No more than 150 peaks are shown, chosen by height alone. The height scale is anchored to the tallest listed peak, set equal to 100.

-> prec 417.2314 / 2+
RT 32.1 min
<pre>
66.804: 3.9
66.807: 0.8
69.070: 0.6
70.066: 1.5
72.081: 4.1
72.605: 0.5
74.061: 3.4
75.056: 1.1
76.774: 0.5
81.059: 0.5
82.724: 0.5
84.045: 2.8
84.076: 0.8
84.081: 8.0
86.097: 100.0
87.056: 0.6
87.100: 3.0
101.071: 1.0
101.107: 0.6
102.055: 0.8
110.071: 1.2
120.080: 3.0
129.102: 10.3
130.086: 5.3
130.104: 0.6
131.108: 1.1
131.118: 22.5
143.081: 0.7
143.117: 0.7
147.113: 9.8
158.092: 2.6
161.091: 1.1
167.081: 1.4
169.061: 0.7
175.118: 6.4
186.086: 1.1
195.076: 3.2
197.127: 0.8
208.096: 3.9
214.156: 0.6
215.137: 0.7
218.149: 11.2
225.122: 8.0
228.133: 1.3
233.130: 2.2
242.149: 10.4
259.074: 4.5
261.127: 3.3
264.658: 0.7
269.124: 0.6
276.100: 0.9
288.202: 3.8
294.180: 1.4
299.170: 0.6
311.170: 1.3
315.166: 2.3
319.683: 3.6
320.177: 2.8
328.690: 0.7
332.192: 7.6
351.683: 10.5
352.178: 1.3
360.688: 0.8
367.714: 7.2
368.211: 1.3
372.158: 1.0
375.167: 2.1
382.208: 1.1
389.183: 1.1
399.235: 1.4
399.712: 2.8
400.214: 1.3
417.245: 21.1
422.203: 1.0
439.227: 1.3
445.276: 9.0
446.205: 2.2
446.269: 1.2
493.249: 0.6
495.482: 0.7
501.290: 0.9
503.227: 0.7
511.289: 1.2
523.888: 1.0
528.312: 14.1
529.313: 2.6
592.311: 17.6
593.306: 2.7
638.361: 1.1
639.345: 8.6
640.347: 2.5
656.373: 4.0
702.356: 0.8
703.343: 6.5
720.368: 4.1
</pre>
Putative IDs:
- LQM(ox)LNAK - very strong, 99%
Protein: Ankyrin repeat and SAM domain-containing protein 3 (Anks3, Q9CZK6)
Protein positions: 644-650
Species: Mus musculus
Matched peaks: 147.11 is y1+; 218.15 is y2+; 332.19 is y3+; 445.28 is y4+; 592.31 is y5+; 720.37 is y6+; 360.69 is y6++; 242.15 is b2+; 389.18 is b3+; 129.10 is y1-H2O+; 130.09 is y1-NH3+; 315.17 is y3-NH3+; 528.31 is y5-CH4SO+; 656.37 is y6-CH4SO+; 703.34 is y6-NH3+; 328.69 is y6-CH4SO++; 352.18 is y6-NH3++; 225.12 is b2-NH3+; 372.16 is b3-NH3+; 214.16 is a2+; 158.09 is internal NA-CO; 186.09 is internal NA; 228.13 is internal LN; 233.13 is internal M(ox)L-CO; 261.13 is internal M(ox)L; 276.10 is internal QM(ox); 299.17 is internal LNA; 375.17 is internal M(ox)LN; 446.21 is internal M(ox)LNA; 503.23 is internal QM(ox)LN; 84.05 is imm(Q-NH3); 84.08 is imm(K-NH3); 86.10 is imm(L/I); 87.06 is imm(N); 101.07 is imm(Q); 101.11 is imm(K); 87.10 is imm(L/I) 13C; 130.10 is y1-H2O+ 13C; 529.31 is y5-CH4SO+ 13C

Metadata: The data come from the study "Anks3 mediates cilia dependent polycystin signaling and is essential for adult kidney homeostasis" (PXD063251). Sample from Mus musculus. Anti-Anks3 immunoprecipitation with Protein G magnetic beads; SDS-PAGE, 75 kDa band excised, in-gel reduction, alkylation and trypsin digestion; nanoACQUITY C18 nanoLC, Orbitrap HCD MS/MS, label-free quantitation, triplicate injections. The sample: strain: Pkd1 flox/flox; Pax8rtTA; TetOCre; material: primary kidney cell culture; extract: anti-Anks3 immunoprecipitate, 75 kDa gel band. Proteins were proteolysed with trypsin. Spectra were acquired on Q Exactive Plus.